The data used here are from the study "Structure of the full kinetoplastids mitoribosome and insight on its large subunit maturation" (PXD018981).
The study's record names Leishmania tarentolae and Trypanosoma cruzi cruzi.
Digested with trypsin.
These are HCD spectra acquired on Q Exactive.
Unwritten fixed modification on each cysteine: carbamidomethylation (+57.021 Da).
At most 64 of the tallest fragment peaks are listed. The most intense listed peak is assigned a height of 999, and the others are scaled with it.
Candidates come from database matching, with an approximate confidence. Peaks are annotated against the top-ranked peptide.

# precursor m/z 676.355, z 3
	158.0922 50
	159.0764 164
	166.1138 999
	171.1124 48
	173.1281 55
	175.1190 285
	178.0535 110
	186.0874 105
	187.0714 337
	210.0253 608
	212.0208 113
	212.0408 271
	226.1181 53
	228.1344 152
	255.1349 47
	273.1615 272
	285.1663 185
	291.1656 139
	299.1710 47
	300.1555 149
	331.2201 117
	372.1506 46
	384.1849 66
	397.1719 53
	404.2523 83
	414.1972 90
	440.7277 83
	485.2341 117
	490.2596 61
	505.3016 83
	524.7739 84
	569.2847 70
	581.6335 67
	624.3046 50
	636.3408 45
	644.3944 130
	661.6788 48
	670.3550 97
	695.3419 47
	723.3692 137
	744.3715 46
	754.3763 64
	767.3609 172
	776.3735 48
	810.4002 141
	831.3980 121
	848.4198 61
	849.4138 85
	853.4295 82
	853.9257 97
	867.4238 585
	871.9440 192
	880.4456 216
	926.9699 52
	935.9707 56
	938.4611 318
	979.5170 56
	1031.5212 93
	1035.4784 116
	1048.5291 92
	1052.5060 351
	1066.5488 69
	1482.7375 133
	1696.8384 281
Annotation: 158.0922 = y1-NH3, 166.1138 = y2^2, 175.1190 = y1, 226.1181 = GPA internal, 273.1615 = y4^2, 285.1663 = b3, 331.2201 = y2, 384.1849 = b8^2, 440.7277 = b9^2, 490.2596 = b10^2, 524.7739 = y9^2, 581.6335 = y16^3, 670.3550 = parent-H2O^3, 744.3715 = y6-NH3, 767.3609 = b8, 831.3980 = y7-NH3, 848.4198 = y7, 871.9440 = y16^2, 880.4456 = b9, 926.9699 = b18^2, 979.5170 = b10, 1031.5212 = y9-NH3, 1048.5291 = y9, 1066.5488 = b11, 1482.7375 = b15, 1696.8384 = b17
Proposed peptide: AGRPCGPALVSISTDVDRR
Posterior probability: 99%
Alternative assignments: none
Modified residues: only the fixed ones | Formula: C83H143N29O28S | Monoisotopic mass: 2026.0378 Da | Intensity explained: 43% | Cleavages seen: 9 of 18
Probably co-isolated: DALNAGSSMTLGSK/2 at m/z 676.33, with 187.0714 = b2, 291.1656 = y3, 300.1555 = b3, 404.2523 = y4, 414.1972 = b4, 485.2341 = b5, 505.3016 = y5, 636.3408 = y6, 723.3692 = y7, 810.4002 = y8, 867.4238 = y9, 938.4611 = y10, 1052.5060 = y11